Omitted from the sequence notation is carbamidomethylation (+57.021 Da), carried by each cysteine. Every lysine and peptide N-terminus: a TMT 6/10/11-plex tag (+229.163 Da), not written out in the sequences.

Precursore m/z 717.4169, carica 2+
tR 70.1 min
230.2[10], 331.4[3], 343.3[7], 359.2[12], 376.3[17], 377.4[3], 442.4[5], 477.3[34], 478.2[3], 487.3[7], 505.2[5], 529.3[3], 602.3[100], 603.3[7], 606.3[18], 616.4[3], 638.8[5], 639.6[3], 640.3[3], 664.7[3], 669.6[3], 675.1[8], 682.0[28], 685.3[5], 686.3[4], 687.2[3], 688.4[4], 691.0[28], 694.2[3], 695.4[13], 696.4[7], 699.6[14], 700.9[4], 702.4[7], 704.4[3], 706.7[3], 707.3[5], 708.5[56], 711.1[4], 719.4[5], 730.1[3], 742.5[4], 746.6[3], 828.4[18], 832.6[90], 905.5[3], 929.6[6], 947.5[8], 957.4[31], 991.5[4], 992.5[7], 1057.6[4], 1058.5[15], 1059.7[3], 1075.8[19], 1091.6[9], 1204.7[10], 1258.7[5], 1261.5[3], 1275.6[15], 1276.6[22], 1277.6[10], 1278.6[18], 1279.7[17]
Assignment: EQDLLETK
Est. probability: 0.99
Other candidates: none in contention
Monoisotopic mass: 1432.8179 Da; Share of listed intensity explained: 55%
What each peak is: 376.3 y1; 477.3 y2; 606.3 y3; 719.4 y4; 832.6 y5; 947.5 y6; 359.2 b1; 487.3 b2; 602.3 b3; 828.4 b5; 957.4 b6; 1058.5 b7; 702.4 y4-NH3; 1057.6 y7-H2O; 708.5 p-H2O++; 377.4 y1 isotope; 478.2 y2 isotope; 603.3 b3 isotope

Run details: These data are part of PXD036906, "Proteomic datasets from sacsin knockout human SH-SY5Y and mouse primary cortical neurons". Sample from Mus musculus. Peptides were generated by digestion with trypsin. Note that fragmentation was by CID. MS2 resolution: low (0.5 m/z tolerance).